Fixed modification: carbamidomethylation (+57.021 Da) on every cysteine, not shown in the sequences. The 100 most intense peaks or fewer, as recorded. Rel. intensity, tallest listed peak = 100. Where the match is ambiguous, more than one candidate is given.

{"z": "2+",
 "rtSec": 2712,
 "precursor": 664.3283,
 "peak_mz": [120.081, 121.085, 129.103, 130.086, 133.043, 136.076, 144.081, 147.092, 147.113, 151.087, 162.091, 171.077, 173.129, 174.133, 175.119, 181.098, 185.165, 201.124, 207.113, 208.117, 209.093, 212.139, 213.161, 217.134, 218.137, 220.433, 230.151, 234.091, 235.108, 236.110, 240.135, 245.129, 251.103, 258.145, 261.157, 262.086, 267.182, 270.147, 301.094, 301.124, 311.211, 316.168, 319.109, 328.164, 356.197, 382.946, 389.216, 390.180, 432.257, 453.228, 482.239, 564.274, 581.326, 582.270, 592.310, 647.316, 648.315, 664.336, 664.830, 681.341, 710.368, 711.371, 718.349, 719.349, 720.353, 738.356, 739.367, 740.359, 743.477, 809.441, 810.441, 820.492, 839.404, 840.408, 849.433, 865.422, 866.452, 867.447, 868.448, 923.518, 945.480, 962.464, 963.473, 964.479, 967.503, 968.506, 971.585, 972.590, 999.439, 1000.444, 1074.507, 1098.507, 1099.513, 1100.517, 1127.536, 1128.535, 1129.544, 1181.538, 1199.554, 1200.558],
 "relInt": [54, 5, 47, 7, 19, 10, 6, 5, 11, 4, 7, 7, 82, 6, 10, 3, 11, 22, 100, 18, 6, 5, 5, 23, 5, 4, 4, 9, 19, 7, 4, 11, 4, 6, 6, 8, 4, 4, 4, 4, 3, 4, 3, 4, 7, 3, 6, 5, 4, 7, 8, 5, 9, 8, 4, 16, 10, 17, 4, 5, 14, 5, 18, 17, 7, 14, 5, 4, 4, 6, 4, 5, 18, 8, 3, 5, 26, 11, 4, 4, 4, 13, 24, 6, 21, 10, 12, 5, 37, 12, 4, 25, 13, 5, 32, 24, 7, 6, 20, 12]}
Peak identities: 175.12 -> y1+; 453.23 -> y3+; 582.27 -> y4+; 681.34 -> y5+; 738.36 -> y6+; 839.40 -> y7+; 999.44 -> y8+; 1098.51 -> y9+; 1199.55 -> y10+; 230.15 -> b2+; 647.32 -> b6+; 1181.54 -> y10-H2O+; 212.14 -> b2-H2O+; 311.21 -> b3-H2O+; 240.14 -> internal-TGV-H2O; 258.15 -> internal-TGV; 301.09 -> internal-CTG-H2O; 319.11 -> internal-CTG; 120.08 -> immonium F; 133.04 -> immonium C(cam); 121.09 -> immonium F isotope; 648.32 -> b6+ isotope; 840.41 -> y7+ isotope; 1000.44 -> y8+ isotope; 1099.51 -> y9+ isotope; 1100.52 -> y9+ 2nd isotope; 1200.56 -> y10+ isotope
Likeliest peptide: KTVCTGVEMFR
Assignment confidence: 99%
Modifications: only the fixed ones; Elemental formula: C56H94N16O17S2; Theoretical neutral mass: 1326.6424 Da; Matched intensity: 28%; Bond coverage: 9 of 10; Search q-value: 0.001; Stretches of unproven order: M9-F10

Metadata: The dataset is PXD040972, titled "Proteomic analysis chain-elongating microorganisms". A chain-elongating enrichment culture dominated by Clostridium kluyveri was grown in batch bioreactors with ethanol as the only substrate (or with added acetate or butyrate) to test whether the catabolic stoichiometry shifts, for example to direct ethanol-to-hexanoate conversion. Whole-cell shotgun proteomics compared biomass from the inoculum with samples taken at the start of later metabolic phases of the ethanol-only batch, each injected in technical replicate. Sample details: organism: Clostridium kluyveri-dominated enrichment culture; material: cell pellet; medium: mineral medium. Digestion enzyme: trypsin. Setup: Q Exactive, HCD.